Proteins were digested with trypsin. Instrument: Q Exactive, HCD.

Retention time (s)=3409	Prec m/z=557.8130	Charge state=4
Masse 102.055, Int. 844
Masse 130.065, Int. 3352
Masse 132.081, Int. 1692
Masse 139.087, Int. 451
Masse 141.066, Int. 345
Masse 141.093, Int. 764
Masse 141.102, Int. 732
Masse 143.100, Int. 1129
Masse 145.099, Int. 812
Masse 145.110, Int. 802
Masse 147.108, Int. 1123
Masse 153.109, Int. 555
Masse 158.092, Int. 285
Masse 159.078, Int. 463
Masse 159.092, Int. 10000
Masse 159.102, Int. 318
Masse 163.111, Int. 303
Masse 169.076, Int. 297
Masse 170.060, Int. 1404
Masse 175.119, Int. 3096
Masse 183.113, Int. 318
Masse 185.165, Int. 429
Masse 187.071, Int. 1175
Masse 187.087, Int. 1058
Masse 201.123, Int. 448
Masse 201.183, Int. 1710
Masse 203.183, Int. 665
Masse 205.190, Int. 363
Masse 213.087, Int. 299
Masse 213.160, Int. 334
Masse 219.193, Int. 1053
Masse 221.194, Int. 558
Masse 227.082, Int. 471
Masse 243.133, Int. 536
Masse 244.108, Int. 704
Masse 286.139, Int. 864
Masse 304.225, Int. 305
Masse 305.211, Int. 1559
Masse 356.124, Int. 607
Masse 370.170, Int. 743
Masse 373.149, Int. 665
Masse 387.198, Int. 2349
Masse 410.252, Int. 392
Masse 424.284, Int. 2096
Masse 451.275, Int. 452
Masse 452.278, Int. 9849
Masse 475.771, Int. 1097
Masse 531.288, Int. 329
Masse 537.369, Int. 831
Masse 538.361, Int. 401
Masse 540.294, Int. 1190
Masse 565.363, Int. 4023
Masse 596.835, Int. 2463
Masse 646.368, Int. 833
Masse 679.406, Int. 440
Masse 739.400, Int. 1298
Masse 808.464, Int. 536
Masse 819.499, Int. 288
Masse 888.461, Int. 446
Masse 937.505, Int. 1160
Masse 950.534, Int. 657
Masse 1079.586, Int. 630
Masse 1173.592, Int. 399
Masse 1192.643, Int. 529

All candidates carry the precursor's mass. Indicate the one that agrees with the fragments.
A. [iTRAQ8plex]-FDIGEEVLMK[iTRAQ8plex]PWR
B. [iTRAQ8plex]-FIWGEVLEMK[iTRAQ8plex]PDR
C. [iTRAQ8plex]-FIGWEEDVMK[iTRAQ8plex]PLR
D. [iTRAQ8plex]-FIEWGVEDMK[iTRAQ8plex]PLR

Choose B, [iTRAQ8plex]-FIWGEVLEMK[iTRAQ8plex]PDR. The counts of b and y ions that match are 2 for A, 15 for B, 6 for C and 7 for D.

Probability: 99%
Labelled peaks: imm(E) at 102.06 | y1-NH3 at 158.09 | imm(W) at 159.09 | y1 at 175.12 | internal-VL-CO at 185.17 | internal-GE at 187.07 | internal-PD at 213.09 | internal-VL at 213.16 | internal-LE at 243.13 | internal-WG at 244.11 | internal-GEV at 286.14 | cleaved tag at 305.21 | y3-NH3 at 370.17 | internal-WGE at 373.15 | y3 at 387.20 | y4²⁺ at 410.25 | a1 at 424.28 | b1 at 452.28 | y5²⁺ at 475.77 | y6-H2O²⁺ at 531.29 | a2 at 537.37 | y6²⁺ at 540.29 | b2 at 565.36 | y7²⁺ at 596.84 | y8²⁺ at 646.37 | y10²⁺ at 739.40 | b4 at 808.46 | y4 at 819.50 | b5 at 937.51 | y5 at 950.53 | y6 at 1079.59